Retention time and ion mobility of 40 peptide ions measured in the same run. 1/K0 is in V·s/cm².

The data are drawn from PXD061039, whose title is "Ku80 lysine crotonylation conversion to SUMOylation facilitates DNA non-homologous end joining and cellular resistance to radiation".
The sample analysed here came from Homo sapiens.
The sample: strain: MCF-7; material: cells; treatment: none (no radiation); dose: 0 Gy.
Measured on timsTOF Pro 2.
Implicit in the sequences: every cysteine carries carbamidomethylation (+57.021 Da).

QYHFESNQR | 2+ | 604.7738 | 3.1 min | 0.909
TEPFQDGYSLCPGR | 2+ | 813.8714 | 36.0 min | 1.041
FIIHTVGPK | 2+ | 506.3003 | 17.7 min | 0.873
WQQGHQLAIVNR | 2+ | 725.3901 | 16.6 min | 1.021
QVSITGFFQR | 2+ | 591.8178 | 50.0 min | 0.912
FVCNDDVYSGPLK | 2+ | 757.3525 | 31.8 min | 1.024
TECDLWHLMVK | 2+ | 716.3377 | 50.9 min | 1.018
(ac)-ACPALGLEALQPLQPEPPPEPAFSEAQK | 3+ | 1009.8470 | 81.9 min | 1.128
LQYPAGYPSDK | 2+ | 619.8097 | 18.8 min | 0.939
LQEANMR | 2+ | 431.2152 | 3.4 min | 0.806
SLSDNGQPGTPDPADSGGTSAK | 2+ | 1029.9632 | 12.7 min | 1.147
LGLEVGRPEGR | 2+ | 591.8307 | 15.1 min | 0.929
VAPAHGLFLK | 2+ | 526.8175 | 19.3 min | 0.901
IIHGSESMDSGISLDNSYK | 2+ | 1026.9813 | 29.4 min | 1.178
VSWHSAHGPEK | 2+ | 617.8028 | 2.1 min | 0.962
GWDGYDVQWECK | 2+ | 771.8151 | 42.5 min | 1.022
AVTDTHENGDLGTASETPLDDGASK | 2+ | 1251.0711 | 22.9 min | 1.292
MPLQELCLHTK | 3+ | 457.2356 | 29.9 min | 0.786
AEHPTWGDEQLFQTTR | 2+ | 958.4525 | 35.8 min | 1.139
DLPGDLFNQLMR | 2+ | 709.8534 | 79.9 min | 0.960
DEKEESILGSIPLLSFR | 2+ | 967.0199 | 80.9 min | 1.164
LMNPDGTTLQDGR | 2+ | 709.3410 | 19.0 min | 0.992
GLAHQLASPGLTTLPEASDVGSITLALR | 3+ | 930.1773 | 73.1 min | 1.043
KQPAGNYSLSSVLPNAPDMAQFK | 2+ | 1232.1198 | 57.9 min | 1.314
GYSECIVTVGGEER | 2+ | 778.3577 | 26.7 min | 1.016
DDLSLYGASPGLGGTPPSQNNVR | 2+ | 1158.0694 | 46.9 min | 1.239
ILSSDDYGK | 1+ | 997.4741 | 9.0 min | 1.168
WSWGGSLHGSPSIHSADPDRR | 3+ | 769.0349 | 25.4 min | 0.961
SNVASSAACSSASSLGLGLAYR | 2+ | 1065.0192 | 46.4 min | 1.210
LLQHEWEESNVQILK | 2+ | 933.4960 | 39.8 min | 1.154
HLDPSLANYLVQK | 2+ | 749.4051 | 40.0 min | 1.044
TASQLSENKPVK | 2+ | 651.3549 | 3.5 min | 0.957
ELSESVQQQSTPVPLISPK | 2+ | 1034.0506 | 45.3 min | 1.200
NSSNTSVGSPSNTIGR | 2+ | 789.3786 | 8.8 min | 1.017
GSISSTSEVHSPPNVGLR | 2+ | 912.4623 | 21.1 min | 1.206
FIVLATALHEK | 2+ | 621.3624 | 36.2 min | 1.002
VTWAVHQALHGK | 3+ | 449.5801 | 10.2 min | 0.765
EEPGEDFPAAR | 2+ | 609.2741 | 16.4 min | 0.893
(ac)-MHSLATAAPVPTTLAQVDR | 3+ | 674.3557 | 58.1 min | 1.009
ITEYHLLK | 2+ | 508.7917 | 15.6 min | 0.888